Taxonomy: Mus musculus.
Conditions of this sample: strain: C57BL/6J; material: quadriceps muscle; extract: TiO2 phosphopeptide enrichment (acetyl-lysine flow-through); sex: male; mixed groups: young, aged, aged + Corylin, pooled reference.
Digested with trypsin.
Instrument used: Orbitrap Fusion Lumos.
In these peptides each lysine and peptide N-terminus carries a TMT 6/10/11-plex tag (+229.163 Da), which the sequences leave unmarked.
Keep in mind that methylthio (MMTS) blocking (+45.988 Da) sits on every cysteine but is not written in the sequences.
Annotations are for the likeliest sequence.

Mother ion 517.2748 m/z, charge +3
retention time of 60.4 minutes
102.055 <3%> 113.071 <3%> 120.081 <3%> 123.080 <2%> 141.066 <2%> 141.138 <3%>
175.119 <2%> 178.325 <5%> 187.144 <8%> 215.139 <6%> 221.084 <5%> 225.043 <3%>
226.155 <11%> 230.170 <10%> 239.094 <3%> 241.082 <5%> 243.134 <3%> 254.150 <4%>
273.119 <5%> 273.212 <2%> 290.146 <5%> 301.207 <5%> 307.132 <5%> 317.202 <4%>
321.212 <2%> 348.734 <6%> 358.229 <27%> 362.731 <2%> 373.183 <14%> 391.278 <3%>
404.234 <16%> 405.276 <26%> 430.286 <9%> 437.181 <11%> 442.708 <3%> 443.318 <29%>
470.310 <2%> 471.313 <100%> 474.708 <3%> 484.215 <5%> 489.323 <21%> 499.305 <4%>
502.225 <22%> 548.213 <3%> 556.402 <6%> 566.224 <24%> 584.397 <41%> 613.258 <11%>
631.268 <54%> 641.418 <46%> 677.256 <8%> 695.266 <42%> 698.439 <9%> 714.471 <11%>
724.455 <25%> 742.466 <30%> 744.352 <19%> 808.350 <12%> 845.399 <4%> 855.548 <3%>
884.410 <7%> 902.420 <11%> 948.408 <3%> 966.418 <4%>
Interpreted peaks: imm E 102.055 | int TL-CO 187.144 | int TL 215.139 | tag ion 230.170 | int LE 243.134 | y2-NH3 273.119 | a1 273.212 | y2 290.146 | b1 301.207 | b2 358.229 | y3-CH4SO 373.183 | y3 437.181 | a3 443.318 | b3 471.313 | y8-H2O++ 474.708 | y4-CH4SO 502.225 | y4-H2O 548.213 | a4 556.402 | y4 566.224 | b4 584.397 | y5-CH4SO 631.268 | b5 641.418 | y5-H2O 677.256 | y5 695.266 | a6 714.471 | b6-H2O 724.455 | b6 742.466 | y6-CH4SO 744.352 | y6 808.350 | y7-CH4SO 845.399 | b7 855.548 | y8-CH4SO 902.420 | y8-H2O 948.408 | y8 966.418
Peptide call: AGLLGTLEEM[+15.9949]RD, 99%
PTMs: oxidation on M10
Formula: C62[13C]4H113N16[15N]O23S
Calculated monoisotopic mass: 1548.8020 Da
Intensity explained: 76%
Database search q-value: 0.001
Termini: one end was not made by the enzyme
Order not shown by the fragments: R11-D12